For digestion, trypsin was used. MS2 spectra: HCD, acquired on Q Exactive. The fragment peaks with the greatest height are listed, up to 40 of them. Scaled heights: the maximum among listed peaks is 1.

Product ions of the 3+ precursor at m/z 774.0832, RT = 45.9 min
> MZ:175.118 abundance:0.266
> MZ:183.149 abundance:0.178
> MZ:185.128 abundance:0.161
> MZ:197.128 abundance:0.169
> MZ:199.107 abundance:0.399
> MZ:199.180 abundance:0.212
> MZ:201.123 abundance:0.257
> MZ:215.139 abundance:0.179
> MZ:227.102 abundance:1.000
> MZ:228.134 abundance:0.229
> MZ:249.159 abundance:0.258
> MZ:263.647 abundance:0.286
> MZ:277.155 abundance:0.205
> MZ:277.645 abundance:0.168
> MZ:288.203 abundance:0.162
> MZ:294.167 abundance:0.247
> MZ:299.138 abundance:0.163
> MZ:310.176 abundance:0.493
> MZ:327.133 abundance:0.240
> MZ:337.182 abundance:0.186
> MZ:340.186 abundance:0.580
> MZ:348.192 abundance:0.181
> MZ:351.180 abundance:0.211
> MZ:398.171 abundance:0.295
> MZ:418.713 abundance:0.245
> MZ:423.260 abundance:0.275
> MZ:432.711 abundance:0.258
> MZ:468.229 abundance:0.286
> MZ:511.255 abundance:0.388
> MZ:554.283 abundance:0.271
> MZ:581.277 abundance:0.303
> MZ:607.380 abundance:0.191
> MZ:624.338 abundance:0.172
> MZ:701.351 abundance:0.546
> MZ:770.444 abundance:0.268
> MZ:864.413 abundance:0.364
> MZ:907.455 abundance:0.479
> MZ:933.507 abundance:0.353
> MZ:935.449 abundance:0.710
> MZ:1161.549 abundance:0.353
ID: RHPYFYAPELLYYAIIYK
Assignment confidence: fairly high
PTMs: none
Molecular formula: C117H162N24O26
Calculated mass: 2319.2092 Da
Mass error: +8.0 ppm
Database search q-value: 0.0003
Observed mass: 2319.228 Da
Fragment assignments: 227.102 = int. PE, 935.449 = b7, 340.186 = int. PEL, 701.351 = b5, 310.176 = y2, 907.455 = a7, 199.107 = int. PE-CO, 511.255 = int. LYYA, 864.413 = b6, 1161.549 = b9, 933.507 = y7, 581.277 = b9++, 398.171 = int. YYA, 468.229 = b7++, 423.260 = y3, 554.283 = b4, 770.444 = y6, 249.159 = int. LY-CO, 432.711 = b6++, 294.167 = b2, 327.133 = int. YY, 351.180 = b5++, 277.155 = int. LY, 607.380 = y5, 348.192 = int. YAI, 277.645 = b4++, 299.138 = int. YY-CO, 185.128 = int. AI